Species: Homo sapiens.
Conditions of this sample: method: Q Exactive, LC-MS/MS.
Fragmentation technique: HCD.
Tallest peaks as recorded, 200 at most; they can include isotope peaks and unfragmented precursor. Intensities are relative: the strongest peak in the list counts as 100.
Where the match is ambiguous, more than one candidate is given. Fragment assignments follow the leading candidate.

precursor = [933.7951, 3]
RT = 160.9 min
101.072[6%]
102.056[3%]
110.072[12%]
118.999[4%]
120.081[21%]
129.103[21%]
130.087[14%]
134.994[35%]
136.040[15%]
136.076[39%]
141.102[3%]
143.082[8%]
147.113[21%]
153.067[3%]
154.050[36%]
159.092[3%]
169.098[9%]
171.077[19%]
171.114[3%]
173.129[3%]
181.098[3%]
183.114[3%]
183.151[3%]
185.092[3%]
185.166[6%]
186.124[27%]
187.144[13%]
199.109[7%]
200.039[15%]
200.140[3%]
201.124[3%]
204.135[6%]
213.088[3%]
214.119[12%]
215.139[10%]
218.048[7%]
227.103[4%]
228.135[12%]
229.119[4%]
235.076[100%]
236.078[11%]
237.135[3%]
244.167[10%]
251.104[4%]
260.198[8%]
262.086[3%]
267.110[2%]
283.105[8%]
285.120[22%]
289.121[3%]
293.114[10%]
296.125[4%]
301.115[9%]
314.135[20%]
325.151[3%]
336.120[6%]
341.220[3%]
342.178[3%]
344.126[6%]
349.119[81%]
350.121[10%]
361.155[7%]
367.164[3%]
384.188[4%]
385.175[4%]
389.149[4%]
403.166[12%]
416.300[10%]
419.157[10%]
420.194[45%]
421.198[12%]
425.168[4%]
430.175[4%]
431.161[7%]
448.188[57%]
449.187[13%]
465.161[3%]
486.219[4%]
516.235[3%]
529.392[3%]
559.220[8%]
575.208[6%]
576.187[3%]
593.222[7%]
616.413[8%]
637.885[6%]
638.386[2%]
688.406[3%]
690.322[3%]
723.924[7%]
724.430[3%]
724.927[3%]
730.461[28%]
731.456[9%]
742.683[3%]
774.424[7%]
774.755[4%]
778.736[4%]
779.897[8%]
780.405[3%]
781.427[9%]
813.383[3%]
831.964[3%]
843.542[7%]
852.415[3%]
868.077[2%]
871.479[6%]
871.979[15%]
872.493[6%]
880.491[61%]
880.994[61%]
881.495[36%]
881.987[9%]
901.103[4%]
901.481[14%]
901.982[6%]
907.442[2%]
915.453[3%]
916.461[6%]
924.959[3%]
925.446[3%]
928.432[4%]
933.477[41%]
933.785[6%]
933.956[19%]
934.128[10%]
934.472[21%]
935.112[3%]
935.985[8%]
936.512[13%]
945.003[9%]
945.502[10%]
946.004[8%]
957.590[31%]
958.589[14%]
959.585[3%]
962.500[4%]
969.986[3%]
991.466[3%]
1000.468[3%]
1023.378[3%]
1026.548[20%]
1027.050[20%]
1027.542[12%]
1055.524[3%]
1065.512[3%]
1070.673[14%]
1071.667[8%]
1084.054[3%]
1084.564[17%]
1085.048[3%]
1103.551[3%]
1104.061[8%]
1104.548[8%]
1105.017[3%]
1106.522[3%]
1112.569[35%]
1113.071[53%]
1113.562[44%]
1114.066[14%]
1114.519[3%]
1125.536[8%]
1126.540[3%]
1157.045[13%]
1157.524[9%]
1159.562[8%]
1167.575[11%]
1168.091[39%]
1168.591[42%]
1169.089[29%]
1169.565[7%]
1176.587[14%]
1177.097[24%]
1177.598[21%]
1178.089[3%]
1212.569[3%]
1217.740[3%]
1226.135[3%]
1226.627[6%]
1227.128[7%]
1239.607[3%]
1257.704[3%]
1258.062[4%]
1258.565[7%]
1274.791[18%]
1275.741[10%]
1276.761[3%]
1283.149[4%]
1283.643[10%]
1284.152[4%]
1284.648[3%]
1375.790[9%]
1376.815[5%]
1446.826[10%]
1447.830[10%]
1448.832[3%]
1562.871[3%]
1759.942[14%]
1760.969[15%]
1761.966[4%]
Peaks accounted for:
  147.113 y1 +K
  260.198 y2 +L
  416.300 y3 +R
  529.392 y4 +L
  616.413 y5 +S
  730.461 y6 +N
  843.542 y7 +I
  957.590 y8 +N
  1070.673 y9 +I
  1217.740 y10 +F
  637.885 y11(2+) +G
  1375.790 y12 +T
  688.406 y12(2+)
  1446.826 y13 +A
  723.924 y13(2+)
  781.427 y14(2+) +D
  831.964 y15(2+) +T
  1759.942 y16 +P
  880.491 y16(2+)
  945.003 y17(2+) +E
  1026.548 y18(2+) +Y
  1084.054 y19(2+) +D
  1112.569 y20(2+) +G
  1176.587 y21(2+) +Q
  1226.135 y22(2+) +V
  1283.149 y23(2+) +N
  235.076 b2 +SM(+15.99)
  349.119 b3 +N
  448.188 b4 +V
  129.103 y1-H2O
  130.087 y1-NH3
  200.140 y3-NH3(2+)
  871.479 y16-H2O(2+)
  871.979 y16-NH3(2+)
  936.512 y17-NH3(2+)
  1103.551 y20-H2O(2+)
  1104.061 y20-NH3(2+)
  1167.575 y21-H2O(2+)
  1168.091 y21-NH3(2+)
  171.077 b2-CH4SO
  285.120 b3-CH4SO
  384.188 b4-CH4SO
  430.175 b4-H2O
  431.161 b4-NH3
  559.220 b5-NH3
  1023.378 b9-NH3
  420.194 a4
  171.114 int. PT-CO
  173.129 int. SL-CO
  181.098 int. PT-H2O
  183.114 int. SL-H2O
  186.124 int. NV-CO
  199.109 int. PT
  201.124 int. SL
  214.119 int. NV
  227.103 int. EP
  228.135 int. VQ
  262.086 int. M(+15.99)N
  293.114 int. YE
  296.125 int. PTD-H2O
  301.115 int. QGD
  314.135 int. PTD
  336.120 int. GDY
  341.220 int. INI
  342.178 int. NVQ
  361.155 int. M(+15.99)NV
  385.175 int. PTDA
  465.161 int. GDYE
  486.219 int. PTDAT
  101.072 Q immonium
  102.056 E immonium
  120.081 F immonium
  136.076 Y immonium
  236.078 b2 iso1
  350.121 b3 iso1
  421.198 a4 iso1
  449.187 b4 iso1
  638.386 y11(2+) iso1
  724.430 y13(2+) iso1
  724.927 y13(2+) iso2
  880.994 y16(2+) iso1
  881.495 y16(2+) iso2
  945.502 y17(2+) iso1
  946.004 y17(2+) iso2
  958.589 y8 iso1
  959.585 y8 iso2
  1027.050 y18(2+) iso1
  1113.071 y20(2+) iso1
  1168.591 y21-NH3(2+) iso1
  1169.089 y21-NH3(2+) iso2
  1177.097 y21(2+) iso1
  1177.598 y21(2+) iso2
  1226.627 y22(2+) iso1
  1227.128 y22(2+) iso2
  1283.643 y23(2+) iso1
  1284.152 y23(2+) iso2
  1284.648 y23(2+) iso3
  1447.830 y13 iso1
  1448.832 y13 iso2
Best candidate: SM(+15.99)NVQGDYEPTDATGFININSLRLK
Estimated probability: 99%
Alternative assignments: none close
Molecular formula: C120H191N33O42S
Precursor mass error: +3.2 ppm
Matched intensity: 66%
Cleavages seen: 23 of 24
Protein's organism: Homo sapiens
Precursor neutral mass: 2798.363 Da
Residues the ladder does not order: S1-M2